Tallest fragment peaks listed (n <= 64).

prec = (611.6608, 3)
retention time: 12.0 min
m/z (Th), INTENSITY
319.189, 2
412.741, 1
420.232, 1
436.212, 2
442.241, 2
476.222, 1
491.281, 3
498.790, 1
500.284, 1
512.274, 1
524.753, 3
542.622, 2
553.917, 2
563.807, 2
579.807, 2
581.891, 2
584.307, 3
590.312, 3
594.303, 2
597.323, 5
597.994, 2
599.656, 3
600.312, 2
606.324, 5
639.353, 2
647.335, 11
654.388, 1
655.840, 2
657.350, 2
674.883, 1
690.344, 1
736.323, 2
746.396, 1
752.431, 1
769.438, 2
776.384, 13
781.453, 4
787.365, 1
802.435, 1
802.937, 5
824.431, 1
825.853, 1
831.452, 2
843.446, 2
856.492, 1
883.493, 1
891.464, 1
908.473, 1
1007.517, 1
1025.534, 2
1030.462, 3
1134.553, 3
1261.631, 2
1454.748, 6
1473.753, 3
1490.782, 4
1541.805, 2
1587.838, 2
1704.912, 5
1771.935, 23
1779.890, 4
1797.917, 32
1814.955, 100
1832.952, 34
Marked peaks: y6 590.312, y7 +G 647.335, y8 +E 776.384, y12 1261.631, y14 +TK 1490.782, y15(2+) +I 802.435, y16 +T 1704.912, y14-NH3 1473.753, b7-NH3 769.438, b8-NH3 883.493, b8-NH3(2+) 442.241
What it could be: {"QTITKTINR(cit)EGGAVESK": 0.65, "QTITKTIN(deam)REGGAVESK": 0.20}

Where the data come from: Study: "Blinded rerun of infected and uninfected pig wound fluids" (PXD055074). The biological source of the sample is Sus scrofa domesticus. The sample: material: wound fluid from dressing; time: 24 hours post infection (day 1); extract: endogenous peptides (30 kDa filtrate). The proteins were cleaved with trypsin. The mass spectrometer was timsTOF HT.